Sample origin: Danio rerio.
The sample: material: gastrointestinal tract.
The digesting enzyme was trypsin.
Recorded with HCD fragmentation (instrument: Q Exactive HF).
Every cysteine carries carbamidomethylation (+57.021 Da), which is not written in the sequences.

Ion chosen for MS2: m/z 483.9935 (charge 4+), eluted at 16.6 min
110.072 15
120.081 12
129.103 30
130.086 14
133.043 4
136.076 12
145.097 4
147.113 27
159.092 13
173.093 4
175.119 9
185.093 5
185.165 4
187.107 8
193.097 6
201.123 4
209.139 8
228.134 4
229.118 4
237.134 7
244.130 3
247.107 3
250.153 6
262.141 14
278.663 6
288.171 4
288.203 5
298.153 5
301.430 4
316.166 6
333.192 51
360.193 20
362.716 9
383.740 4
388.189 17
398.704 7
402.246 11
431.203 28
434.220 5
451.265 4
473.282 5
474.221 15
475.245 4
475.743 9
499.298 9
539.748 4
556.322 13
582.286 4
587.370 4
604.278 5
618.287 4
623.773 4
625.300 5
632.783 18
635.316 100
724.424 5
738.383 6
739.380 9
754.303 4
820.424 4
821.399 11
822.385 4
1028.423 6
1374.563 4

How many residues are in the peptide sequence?
Number of residues: 17.

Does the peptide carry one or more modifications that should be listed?
Nope.

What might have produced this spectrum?
- HVSEQDRPEEGLGPNIR [firm, 99%]

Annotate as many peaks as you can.
immonium H (110.072) | y1+ (175.119) | a2+ (209.139) | b2+ (237.134) | y4++ (250.153) | y5++ (278.663) | y2+ (288.203) | y3+ (402.246) | y4+ (499.298) | b9++ (539.748) | y5+ (556.322) | b10++ (604.278) | b11-H2O++ (623.773) | b11++ (632.783)

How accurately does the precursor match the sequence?
The m/z should be 483.9935 in theory, so the error is 0.0 ppm.

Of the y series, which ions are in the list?
y1, y2, y3, y4 and y5.

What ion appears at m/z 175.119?
mz=175.119; ion=y1+; description=the last residue (R), charge 1+

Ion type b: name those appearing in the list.
b2, b9, b10 and b11.